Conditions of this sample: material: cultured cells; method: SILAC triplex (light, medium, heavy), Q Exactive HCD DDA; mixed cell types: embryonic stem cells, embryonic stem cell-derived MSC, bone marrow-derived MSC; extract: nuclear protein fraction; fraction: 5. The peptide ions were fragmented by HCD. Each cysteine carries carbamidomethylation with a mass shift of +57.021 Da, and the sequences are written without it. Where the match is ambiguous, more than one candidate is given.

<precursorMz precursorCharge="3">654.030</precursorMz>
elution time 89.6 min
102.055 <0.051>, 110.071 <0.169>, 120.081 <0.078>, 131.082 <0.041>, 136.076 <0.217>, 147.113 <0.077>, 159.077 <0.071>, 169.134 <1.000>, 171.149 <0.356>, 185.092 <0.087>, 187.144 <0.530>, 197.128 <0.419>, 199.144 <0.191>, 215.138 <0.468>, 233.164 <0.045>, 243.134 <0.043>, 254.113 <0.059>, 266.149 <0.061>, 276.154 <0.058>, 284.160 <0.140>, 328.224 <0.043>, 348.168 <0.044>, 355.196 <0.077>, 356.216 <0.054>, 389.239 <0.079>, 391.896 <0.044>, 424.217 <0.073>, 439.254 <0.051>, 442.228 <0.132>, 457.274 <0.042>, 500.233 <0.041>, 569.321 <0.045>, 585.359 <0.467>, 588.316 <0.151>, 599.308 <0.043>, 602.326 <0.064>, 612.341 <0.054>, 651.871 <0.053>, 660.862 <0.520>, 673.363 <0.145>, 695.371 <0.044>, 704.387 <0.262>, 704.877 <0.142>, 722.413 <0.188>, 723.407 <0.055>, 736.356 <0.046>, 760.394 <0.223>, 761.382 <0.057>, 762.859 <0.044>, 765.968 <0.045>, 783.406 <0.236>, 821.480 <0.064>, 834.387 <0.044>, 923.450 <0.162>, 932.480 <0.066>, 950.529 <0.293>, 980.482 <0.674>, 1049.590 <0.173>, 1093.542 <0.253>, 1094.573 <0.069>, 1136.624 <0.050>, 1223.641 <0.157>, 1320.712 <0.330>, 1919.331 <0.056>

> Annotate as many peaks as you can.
{"660.86": "y12^2", "585.36": "y5", "171.15": "a2", "1320.71": "y12", "950.53": "y8", "704.39": "y13^2", "783.41": "y15^2", "199.14": "b2", "722.41": "y6", "1049.59": "y9", "110.07": "imm(H)", "1223.64": "y11", "284.16": "PVS internal", "442.23": "PVSAS internal", "389.24": "y3", "355.20": "PVSA internal", "147.11": "y1", "821.48": "y7", "266.15": "PVS-H2O internal", "276.15": "y2", "612.34": "y11^2", "439.25": "PVLE internal", "102.06": "imm(E)", "1136.62": "y10", "695.37": "y13-H2O^2", "500.23": "PSSVE internal"}

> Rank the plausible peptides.
VVPVSASPSSVEVHPVLEK
How sure: confident, 99%

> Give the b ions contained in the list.
b2.

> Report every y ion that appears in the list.
y1, y2, y3, y5, y6, y7, y8, y9, y10, y11, y12, y13 and y15.